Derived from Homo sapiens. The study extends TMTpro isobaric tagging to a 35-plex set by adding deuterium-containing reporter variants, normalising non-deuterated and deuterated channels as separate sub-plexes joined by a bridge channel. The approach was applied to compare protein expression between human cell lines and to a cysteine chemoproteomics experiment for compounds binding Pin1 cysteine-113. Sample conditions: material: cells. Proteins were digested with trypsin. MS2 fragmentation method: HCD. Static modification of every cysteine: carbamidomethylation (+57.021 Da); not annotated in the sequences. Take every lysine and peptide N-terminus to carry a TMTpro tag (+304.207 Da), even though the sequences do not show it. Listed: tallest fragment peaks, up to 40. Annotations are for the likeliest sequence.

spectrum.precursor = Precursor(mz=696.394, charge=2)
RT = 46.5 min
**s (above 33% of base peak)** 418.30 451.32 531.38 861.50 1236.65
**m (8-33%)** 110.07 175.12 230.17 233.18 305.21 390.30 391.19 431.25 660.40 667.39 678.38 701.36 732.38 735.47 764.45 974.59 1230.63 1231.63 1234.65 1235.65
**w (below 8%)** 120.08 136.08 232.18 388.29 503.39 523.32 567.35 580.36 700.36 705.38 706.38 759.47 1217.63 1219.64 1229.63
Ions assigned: 418.30 b1, 305.21 whole tag, 390.30 a1, 175.12 y1, 660.40 b3, 391.19 y3, 759.47 b4
Call: LQNVLESER [almost certain, 99%]
Calculated mass: 1390.7741 Da
From protein: Sodium channel and clathrin linker 1 (SCLT1, Q96NL6)
Protein's organism: Homo sapiens
Neutral mass: 1390.773 Da